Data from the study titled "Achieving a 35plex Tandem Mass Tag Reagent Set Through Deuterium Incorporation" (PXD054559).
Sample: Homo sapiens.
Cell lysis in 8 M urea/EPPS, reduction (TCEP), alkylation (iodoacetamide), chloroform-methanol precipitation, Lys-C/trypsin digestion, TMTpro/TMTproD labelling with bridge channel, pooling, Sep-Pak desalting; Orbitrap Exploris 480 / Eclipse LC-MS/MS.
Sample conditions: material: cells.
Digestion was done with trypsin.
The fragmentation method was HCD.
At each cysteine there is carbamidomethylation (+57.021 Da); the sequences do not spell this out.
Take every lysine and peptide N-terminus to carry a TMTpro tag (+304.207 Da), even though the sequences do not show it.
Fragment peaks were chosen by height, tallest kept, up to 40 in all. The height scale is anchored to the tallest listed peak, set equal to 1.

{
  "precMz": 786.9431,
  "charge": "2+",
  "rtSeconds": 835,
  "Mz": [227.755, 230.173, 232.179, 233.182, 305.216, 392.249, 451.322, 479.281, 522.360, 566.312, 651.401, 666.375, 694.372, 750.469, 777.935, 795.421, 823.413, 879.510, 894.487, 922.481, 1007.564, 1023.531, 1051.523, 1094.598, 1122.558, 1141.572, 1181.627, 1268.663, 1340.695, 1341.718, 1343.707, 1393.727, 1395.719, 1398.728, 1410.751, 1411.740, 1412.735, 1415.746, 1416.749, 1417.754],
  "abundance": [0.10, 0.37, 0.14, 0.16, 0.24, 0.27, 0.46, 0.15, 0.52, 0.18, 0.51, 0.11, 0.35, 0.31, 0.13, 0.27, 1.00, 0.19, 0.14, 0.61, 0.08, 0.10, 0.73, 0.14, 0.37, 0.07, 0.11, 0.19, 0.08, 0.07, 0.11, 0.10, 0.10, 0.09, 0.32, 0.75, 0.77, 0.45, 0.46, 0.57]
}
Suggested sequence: SSSQEVEAK [very strong, 99%]
Mods: only the fixed ones | Chemical formula: C54[13C]14H115N13[15N]4O24 | Calculated mass: 1571.8652 Da | Intensity explained: 59% | Organism: Homo sapiens | Neutral mass: 1571.872 Da | Stretches of unproven order: none
Ions assigned:
y1	451.322
y2	522.360
y3	651.401
y4	750.469
y5	879.510
y6	1007.564
y7	1094.598
y8	1181.627
b1	392.249
b2	479.281
b3	566.312
b4	694.372
b5	823.413
b6	922.481
b7	1051.523
b8	1122.558
a4	666.375
a5	795.421
a6	894.487
a7	1023.531
precursor-H2O(2+)	777.935
tag ion	305.216